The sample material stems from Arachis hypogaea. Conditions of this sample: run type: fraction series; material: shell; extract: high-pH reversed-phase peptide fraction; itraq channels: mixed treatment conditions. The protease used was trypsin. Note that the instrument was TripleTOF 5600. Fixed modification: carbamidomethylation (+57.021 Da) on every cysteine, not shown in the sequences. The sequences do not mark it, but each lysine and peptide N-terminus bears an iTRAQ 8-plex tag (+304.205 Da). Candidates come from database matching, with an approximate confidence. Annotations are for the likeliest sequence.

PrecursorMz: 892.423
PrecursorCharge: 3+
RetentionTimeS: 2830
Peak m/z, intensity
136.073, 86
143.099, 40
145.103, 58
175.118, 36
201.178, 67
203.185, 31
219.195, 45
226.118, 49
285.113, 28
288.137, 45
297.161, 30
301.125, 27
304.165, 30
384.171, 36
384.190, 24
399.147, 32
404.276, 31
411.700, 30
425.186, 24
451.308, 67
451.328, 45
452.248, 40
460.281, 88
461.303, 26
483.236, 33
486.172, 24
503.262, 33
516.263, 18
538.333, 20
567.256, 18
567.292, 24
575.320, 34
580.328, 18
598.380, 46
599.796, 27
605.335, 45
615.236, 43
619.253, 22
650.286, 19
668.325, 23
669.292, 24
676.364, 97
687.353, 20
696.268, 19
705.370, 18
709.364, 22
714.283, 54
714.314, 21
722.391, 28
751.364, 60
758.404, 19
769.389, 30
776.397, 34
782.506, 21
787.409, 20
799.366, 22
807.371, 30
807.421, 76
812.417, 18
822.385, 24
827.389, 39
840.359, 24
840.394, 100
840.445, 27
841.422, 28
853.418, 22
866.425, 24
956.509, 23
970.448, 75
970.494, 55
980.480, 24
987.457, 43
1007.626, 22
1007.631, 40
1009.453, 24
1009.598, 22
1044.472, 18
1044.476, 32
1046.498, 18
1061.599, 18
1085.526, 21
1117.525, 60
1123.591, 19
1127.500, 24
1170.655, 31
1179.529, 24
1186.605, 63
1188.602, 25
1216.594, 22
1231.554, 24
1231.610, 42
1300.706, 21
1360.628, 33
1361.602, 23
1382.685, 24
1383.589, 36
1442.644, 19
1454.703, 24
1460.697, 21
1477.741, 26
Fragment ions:
175.118: y1
460.281: y4
575.320: y5
676.364: y6
970.448: y8
1117.525: y9
1231.554: y10
1360.628: y11
452.248: b1
668.325: b3
840.394: b5
987.457: b6
1044.476: b7
1216.594: b9
1442.644: y12-NH3
807.371: y14-H2O++
1046.498: y19-NH3++
705.370: b4-CH4SO
751.364: b4-H2O
822.385: b5-H2O
136.073: Imm-Y
Rank 1: M[Oxidation]DTTAFGTAVENFYMTDAITR
Estimated confidence: confident
Modifications: oxidation on M1
Matched intensity: 28%
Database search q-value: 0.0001
Species: Arachis hypogaea
Precursor neutral mass: 2674.247 Da
Stretches of unproven order: D2-T3, T4-A5, T8-A9, Y14-M15, A18-T20